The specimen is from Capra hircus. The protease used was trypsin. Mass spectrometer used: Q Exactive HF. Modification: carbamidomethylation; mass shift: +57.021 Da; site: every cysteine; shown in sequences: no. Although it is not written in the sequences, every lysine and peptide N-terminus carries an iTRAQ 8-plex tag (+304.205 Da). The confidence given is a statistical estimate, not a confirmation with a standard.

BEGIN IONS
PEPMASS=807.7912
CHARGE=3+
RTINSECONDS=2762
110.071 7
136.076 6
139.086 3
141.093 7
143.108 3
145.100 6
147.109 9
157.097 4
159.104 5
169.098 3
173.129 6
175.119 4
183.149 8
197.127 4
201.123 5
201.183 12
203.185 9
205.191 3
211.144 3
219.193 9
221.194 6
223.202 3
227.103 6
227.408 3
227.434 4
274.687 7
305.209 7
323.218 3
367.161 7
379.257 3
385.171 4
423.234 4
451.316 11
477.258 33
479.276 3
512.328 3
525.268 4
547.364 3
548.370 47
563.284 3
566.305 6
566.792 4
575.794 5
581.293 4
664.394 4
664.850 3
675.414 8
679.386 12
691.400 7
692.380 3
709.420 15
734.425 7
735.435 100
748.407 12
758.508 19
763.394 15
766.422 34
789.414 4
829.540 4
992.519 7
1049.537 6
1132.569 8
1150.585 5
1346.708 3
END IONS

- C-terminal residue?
  Lysine, written K.

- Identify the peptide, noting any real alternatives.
  1) SSSLSPEGTLTVEAPLPK: 99%

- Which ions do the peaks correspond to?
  {"y1 +K": 451.316, "y2 +P": 548.370, "y2^2": 274.687, "y4 +PL": 758.508, "y5 +A": 829.540, "b2 +SS": 479.276, "b3 +S": 566.305, "b4 +L": 679.386, "b5 +S": 766.422, "b7 +PE": 992.519, "b8 +G": 1049.537, "b9 +T": 1150.585, "b5-H2O": 748.407, "b9-H2O": 1132.569, "b11-H2O": 1346.708, "internal-PEGT": 385.171, "tag ion": 305.209}

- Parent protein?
  Heat shock protein beta-1 (A0A8C2S8X3), residues 150 to 167 (other genes whose proteins hold it: 3).

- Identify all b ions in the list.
  b2, b3, b4, b5, b7, b8 and b9.

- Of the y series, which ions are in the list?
  y1, y2, y4 and y5.

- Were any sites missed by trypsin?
  Zero.